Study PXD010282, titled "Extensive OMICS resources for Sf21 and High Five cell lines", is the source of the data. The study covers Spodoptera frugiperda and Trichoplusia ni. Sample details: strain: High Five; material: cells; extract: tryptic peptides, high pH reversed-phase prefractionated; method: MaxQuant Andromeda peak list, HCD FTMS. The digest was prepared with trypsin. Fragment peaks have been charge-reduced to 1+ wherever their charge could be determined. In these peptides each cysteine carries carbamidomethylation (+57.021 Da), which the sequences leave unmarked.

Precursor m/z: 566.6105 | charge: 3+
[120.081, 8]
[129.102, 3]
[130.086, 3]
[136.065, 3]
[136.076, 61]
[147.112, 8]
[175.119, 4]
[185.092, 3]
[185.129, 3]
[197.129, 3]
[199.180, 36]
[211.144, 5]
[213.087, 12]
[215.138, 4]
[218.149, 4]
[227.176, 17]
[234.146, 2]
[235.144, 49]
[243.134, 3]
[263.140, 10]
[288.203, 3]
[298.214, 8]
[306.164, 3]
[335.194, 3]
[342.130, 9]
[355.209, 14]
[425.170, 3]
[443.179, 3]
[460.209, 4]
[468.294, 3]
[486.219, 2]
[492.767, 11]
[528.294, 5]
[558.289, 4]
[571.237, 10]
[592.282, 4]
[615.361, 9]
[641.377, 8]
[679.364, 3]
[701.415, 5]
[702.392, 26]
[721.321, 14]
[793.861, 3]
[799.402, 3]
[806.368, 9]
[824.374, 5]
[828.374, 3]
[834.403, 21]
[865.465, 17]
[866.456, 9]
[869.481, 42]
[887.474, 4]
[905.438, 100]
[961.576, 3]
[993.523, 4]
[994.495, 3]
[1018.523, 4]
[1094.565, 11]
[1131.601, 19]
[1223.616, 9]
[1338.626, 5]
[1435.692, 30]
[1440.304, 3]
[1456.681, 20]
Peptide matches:
1) VYPDETQYSFIHAK - almost certain
Chemical formula: C79H112N18O24 | Calculated mass: 1696.8097 Da | Precursor error: -0.0 ppm | Bonds covered: 12 of 13 | From protein: NudC domain-containing protein 1 (LOC113493680, A0A7E5VGN7) | Position in protein: 42-55 | Precursor neutral mass: 1696.810 Da | Order not shown by the fragments: V1-Y2
Ion assignments:
136.076 immonium Y
235.144 a_2
1435.692 y_12
702.392 y_6
865.465 y_7
355.209 y_3
1094.565 y_9
263.140 b_2
571.237 PDETQ internal
342.130 PDE internal
615.361 y_5
1223.616 y_10
147.112 y_1
120.081 immonium F
1338.626 y_11
993.523 y_8
218.149 y_2
468.294 y_4
129.102 y_1-H2O
443.179 PDET internal
130.086 y_1-NH3